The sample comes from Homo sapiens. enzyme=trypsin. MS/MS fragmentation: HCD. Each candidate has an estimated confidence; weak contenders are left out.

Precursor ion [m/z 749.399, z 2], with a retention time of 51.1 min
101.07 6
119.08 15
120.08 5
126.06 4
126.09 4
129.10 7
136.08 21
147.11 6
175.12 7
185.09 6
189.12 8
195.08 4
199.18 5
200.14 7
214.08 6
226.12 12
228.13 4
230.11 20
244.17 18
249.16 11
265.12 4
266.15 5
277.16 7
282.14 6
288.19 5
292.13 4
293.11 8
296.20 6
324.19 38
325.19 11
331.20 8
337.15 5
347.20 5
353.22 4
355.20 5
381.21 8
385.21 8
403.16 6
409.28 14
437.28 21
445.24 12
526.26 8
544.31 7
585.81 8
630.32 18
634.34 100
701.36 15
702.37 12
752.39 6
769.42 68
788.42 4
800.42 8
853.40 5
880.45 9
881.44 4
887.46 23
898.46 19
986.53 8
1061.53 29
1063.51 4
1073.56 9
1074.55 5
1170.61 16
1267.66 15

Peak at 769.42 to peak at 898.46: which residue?
The gap amounts to 129.04; the matching residue is glutamate (E) at residue mass 129.04.

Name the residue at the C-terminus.
Lysine, written K.

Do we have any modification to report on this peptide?
Yes, specifically cyclisation to pyroglutamate on the N-terminus.

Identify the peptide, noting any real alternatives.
{"[Gln->pyro-Glu]-QVLLYEPQVNSPK": "confident"}

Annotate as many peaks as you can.
y7 (769.42) | b3 (324.19) | y9 (1061.53) | b4 (437.28) | immonium Y (136.08) | y8 (898.46) | y2 (244.17) | a4 (409.28) | y4 (445.24) | int(PQV) (325.19) | y8-H2O (880.45) | int(PQVNS) (526.26) | y3 (331.20) | y7++ (385.21) | y5 (544.31) | y1-H2O (129.10) | immonium Q (101.07) | y1 (147.11) | a3 (296.20) | y7-NH3 (752.39) | y8-NH3 (881.44)